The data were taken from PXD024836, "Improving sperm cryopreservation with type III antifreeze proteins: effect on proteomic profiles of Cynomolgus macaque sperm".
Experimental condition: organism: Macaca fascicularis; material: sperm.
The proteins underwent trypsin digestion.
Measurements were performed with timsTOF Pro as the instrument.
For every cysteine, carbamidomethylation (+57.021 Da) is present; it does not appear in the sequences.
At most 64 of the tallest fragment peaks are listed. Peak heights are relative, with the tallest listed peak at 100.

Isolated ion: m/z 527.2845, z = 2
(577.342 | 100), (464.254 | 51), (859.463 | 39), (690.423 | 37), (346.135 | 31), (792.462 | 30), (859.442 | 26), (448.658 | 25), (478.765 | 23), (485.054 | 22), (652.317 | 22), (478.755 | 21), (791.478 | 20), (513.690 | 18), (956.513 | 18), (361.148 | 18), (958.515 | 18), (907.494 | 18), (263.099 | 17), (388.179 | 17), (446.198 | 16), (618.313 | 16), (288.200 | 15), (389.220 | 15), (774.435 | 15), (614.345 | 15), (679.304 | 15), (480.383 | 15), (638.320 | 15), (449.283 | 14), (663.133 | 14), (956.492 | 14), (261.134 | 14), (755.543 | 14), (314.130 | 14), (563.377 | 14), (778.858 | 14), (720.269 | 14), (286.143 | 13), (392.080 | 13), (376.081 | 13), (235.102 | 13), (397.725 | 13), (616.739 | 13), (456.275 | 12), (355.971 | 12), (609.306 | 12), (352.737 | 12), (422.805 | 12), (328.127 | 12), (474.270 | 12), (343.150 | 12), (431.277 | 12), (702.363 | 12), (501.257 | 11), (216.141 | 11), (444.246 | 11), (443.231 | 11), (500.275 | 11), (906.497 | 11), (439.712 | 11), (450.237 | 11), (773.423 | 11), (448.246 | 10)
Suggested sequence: FDTLLAAFR (near certain)
Formula: C50H76N12O13; Calculated mass: 1052.5655 Da; Mass error: -10.5 ppm; Matched intensity: 26%; Backbone bonds with an ion: 5 of 8; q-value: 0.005; Order not fixed by the main ion series: A6-R9
Identified fragments:
- 464.254: y4
- 577.342: y5
- 690.423: y6
- 791.478: y7
- 906.497: y8
- 263.099: b2
- 774.435: y7-NH3
- 346.135: b3-H2O
- 235.102: a2